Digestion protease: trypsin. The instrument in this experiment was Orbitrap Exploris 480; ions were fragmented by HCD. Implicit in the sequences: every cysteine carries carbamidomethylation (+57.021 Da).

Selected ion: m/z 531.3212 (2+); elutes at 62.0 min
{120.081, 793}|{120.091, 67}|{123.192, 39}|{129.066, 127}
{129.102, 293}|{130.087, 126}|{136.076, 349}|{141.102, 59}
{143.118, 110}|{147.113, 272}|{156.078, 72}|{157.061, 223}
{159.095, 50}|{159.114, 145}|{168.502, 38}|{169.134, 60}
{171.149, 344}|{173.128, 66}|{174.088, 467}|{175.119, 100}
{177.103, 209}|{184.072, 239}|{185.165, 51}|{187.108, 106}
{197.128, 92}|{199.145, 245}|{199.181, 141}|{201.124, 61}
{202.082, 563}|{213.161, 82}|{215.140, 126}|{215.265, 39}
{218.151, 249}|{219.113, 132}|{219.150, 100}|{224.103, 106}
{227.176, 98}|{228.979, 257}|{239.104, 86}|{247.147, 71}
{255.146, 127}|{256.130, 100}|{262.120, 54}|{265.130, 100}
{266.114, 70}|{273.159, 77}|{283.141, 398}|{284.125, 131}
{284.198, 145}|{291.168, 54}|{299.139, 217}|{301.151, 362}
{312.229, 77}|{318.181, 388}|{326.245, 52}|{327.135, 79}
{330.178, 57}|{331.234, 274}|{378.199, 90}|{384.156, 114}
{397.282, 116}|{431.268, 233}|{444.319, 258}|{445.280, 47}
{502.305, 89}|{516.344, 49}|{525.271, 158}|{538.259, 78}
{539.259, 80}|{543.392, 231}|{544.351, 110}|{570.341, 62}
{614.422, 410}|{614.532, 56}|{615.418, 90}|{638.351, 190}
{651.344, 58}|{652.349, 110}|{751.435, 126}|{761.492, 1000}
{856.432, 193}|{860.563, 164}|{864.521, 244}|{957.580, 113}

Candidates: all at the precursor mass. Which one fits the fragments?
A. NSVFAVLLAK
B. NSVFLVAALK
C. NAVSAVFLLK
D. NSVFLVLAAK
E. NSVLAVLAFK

NSVFAVLLAK, option A. Per candidate, the matched b and y ions number 10 for A, 7 for B, 1 for C, 7 for D and 5 for E.

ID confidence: 99%
Peak assignments: y1 at 147.11 | y2 at 218.15 | y3 at 331.23 | y4 at 444.32 | y5 at 543.39 | y6 at 614.42 | y7 at 761.49 | y8 at 860.56 | b2 at 202.08 | b3 at 301.15 | y1-H2O at 129.10 | y1-NH3 at 130.09 | y2-NH3 at 201.12 | b2-H2O at 184.07 | b3-H2O at 283.14 | b3-NH3 at 284.13 | a2 at 174.09 | a3 at 273.16 | int. SV-CO at 159.11 | int. VL-CO at 185.17 | int. SV at 187.11 | int. LL-CO at 199.18 | int. VL at 213.16 | int. FA at 219.11 | int. LL at 227.18 | int. AVL at 284.20 | int. VFA at 318.18 | int. VLL at 326.25 | int. AVLL at 397.28 | int. FAVL at 431.27 | imm(F) at 120.08
Apparently also in the isolation window: VVLLIFSSGK (2+, m/z 531.83): b2 at 199.15 | y3 at 291.17 | b3 at 312.23 | y4 at 378.20 | y5 at 525.27 | y6 at 638.35 | y7 at 751.44 | y8 at 864.52